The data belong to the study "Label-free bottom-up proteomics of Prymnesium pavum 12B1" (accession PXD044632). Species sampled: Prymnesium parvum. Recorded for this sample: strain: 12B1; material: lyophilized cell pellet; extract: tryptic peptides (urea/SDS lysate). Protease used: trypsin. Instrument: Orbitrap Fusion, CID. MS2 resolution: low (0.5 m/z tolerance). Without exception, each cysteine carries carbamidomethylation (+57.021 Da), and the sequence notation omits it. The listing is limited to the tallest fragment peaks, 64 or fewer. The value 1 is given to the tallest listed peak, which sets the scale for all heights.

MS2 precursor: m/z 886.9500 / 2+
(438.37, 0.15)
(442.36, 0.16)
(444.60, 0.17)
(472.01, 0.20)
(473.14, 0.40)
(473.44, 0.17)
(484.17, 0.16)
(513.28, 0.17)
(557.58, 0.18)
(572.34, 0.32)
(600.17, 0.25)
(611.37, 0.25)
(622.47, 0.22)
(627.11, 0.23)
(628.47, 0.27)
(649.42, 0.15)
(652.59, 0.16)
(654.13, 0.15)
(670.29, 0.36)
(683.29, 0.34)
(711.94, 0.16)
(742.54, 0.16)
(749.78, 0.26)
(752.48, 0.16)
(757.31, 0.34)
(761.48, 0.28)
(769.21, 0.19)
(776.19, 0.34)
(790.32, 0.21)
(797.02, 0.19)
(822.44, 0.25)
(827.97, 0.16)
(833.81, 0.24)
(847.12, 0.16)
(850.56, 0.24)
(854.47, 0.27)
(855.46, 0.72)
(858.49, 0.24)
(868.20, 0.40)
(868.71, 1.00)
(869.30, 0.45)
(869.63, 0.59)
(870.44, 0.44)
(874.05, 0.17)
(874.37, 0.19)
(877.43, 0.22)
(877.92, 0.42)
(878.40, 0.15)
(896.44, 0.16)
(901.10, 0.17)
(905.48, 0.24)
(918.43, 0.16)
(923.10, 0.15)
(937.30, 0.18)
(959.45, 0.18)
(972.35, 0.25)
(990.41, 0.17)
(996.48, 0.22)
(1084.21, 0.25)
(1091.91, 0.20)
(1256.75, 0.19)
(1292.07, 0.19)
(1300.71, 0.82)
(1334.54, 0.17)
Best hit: NITTTASTQPADVPQTK
Est. probability: 90%
PTMs: none; Theoretical neutral mass: 1771.8952 Da; Backbone bonds with an ion: 4 of 16; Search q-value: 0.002; Source protein: ubiquitinyl hydrolase 1 (AB1Y20_001232, A0AB34KB11); Location: 3930-3946
Annotated peaks:
473.14	y4
513.28	b5-H2O
572.34	y5
790.32	b8
855.46	y8
877.92	prec-H2O^2
918.43	b9
1300.71	b13